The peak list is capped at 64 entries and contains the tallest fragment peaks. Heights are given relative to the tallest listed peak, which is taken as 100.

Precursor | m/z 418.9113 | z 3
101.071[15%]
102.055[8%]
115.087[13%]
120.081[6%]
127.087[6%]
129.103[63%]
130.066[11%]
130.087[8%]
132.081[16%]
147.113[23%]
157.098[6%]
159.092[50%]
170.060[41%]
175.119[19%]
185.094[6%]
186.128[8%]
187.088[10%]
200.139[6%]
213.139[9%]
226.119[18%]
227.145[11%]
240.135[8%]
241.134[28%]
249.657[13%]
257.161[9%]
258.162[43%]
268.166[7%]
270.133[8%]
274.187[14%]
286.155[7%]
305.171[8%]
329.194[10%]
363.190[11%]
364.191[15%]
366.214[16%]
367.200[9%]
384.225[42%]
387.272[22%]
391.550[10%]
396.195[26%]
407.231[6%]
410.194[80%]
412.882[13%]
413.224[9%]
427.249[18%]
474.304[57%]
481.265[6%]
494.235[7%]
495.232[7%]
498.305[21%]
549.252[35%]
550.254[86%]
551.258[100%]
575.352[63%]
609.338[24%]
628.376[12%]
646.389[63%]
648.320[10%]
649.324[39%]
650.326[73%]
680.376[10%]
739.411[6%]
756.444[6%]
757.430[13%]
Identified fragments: 175.119 is y1 +R, 274.187 is y2 +V, 387.272 is y3 +I, 474.304 is y4 +S, 575.352 is y5 +T, 646.389 is y6 +A, 200.139 is b2 +KA, 384.225 is b4 +PS, 609.338 is b6 +PQ, 305.171 is b6^2, 680.376 is b7 +A, 257.161 is y2-17, 628.376 is y6-18, 756.444 is y7-18, 427.249 is y8-18^2, 366.214 is b4-18, 367.200 is b4-17, 101.071 is imm Q
Peptide candidates:
* KAPSPQATSIVR (prob. 99%)
Modified residues: none
Error: +2.3 ppm
Bond coverage: 8 of 11
Protein: ATP/GTP-binding site motif A (P-loop):Small GTP-binding protein domain (MMP0901, Q6LYT6)
Measured neutral mass: 1253.712 Da

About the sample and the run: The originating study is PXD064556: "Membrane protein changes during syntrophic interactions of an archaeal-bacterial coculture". Species listed for the study: Nitratidesulfovibrio vulgaris str. Hildenborough and Methanococcus maripaludis S2. Proteins were cut into peptides with trypsin. The fragmentation method was HCD, and the measurements were made on Orbitrap Exploris 480.